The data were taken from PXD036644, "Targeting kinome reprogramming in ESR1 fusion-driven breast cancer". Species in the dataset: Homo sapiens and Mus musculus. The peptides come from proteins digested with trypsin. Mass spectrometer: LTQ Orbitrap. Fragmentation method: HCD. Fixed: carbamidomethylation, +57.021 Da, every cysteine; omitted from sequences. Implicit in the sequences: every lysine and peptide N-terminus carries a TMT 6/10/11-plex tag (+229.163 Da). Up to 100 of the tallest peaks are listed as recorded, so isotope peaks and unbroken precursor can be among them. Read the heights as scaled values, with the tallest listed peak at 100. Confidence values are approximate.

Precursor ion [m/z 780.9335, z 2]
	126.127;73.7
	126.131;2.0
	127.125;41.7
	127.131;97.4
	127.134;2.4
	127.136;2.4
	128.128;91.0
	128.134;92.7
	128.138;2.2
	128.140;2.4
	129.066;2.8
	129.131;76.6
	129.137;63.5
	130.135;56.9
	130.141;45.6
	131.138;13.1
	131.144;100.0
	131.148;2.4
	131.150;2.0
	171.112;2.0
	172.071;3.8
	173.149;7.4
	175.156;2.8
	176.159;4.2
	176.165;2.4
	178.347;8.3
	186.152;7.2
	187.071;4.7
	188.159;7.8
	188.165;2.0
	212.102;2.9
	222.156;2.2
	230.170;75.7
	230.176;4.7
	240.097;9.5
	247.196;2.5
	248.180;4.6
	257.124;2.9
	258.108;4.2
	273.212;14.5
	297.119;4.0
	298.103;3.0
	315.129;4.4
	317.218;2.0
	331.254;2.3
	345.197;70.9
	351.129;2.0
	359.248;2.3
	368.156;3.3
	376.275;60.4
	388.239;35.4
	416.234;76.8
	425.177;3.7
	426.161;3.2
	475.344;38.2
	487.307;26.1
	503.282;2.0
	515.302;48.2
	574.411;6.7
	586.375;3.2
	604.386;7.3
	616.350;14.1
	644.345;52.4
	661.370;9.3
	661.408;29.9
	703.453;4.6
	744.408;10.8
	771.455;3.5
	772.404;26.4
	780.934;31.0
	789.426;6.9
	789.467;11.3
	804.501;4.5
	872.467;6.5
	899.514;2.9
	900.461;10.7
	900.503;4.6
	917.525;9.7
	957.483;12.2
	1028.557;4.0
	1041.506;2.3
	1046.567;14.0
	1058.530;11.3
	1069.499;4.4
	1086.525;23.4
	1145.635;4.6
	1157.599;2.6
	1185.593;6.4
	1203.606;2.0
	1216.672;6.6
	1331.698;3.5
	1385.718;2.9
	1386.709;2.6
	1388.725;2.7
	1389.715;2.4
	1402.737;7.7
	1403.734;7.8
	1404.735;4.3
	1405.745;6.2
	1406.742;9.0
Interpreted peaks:
mz,ion
126.127,reporter
126.131,reporter
127.125,reporter
127.131,reporter
127.134,reporter
127.136,reporter
128.128,reporter
128.134,reporter
128.138,reporter
128.140,reporter
129.131,reporter
129.137,reporter
130.135,reporter
130.141,reporter
131.138,reporter
131.144,reporter
131.148,reporter
131.150,reporter
171.112,int. AV
187.071,int. GE
230.170,tag ion
240.097,int. EQ-H2O
257.124,int. QQ
258.108,int. EQ
297.119,int. QGE-H2O
315.129,int. QGE
345.197,b(1)
359.248,y(1)-NH3
376.275,y(1)
388.239,a(2)
416.234,b(2)
475.344,y(2)
487.307,a(3)
515.302,b(3)
586.375,y(3)-H2O
604.386,y(3)
616.350,a(4)
644.345,b(4)
661.408,y(4)
744.408,a(5)
771.455,y(5)-H2O
772.404,b(5)
780.934,prec++
789.467,y(5)
872.467,a(6)
899.514,y(6)-H2O
900.461,b(6)
900.503,y(6)-NH3
917.525,y(6)
957.483,b(7)
1028.557,y(7)-H2O
1046.567,y(7)
1058.530,a(8)
1069.499,b(8)-NH3
1086.525,b(8)
1145.635,y(8)
1157.599,a(9)
1185.593,b(9)
1216.672,y(9)
Peptide: DAVEQQGEVK
Estimated confidence: confident
Chemical formula: C61[13C]8H115N15[15N]2O23; Share of listed intensity explained: 89%; Source protein: Cell growth-regulating nucleolar protein (LYAR, Q9NX58); Neutral mass: 1559.852 Da